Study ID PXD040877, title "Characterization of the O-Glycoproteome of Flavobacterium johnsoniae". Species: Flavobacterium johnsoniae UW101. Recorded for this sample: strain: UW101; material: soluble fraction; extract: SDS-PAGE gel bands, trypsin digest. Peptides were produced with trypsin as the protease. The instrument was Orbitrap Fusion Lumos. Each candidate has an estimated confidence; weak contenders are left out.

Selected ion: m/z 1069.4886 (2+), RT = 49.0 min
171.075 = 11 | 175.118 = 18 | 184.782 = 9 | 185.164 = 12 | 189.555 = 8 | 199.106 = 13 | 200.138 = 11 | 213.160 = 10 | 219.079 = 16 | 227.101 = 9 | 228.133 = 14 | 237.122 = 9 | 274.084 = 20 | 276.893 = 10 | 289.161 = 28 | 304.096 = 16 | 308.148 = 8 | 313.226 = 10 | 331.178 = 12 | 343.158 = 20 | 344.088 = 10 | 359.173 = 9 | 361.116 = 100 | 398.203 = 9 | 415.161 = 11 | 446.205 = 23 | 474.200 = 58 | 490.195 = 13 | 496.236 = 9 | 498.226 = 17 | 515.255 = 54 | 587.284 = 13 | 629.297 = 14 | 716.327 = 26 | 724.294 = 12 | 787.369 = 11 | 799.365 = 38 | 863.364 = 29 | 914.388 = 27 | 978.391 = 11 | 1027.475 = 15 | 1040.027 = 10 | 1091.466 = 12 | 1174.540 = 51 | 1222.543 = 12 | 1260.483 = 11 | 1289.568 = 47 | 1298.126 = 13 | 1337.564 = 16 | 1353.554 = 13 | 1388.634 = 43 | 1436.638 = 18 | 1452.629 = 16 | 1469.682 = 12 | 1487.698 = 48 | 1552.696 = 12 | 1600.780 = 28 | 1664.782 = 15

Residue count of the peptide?
Its length is 19 residues.

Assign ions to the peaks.
y1+ +R 175.118
y2+ +N 289.161
y4+ +PE 515.255
y5+ +N 629.297
y6+ +S 716.327
y7+ +M[Oxidation] 863.364
y8+ +D 978.391
y9+ +I 1091.466
y11+ +DF 1353.554
y12+ +V 1452.629
y14+ +IV 1664.782
b3+ +DMG 304.096
b4+ +G 361.116
b5+ +I 474.200
b6+ +I 587.284
y4-NH3+ 498.226
y7-CH4SO+ 799.365
y8-CH4SO+ 914.388
y9-CH4SO+ 1027.475
y10-CH4SO+ 1174.540
y11-CH4SO+ 1289.568
y12-CH4SO+ 1388.634
y13-CH4SO+ 1487.698
y14-CH4SO+ 1600.780
a2+ 219.079
a5+ 446.205
GGI internal 228.133
MGGI internal 359.173

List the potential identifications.
DMGGIIVVDFIDM[Oxidation]SNPENR
Conf.: almost certain
Next best: none found

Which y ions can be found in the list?
y1, y2, y4, y5, y6, y7, y8, y9, y11, y12 and y14.

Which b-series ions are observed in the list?
b3, b4, b5 and b6.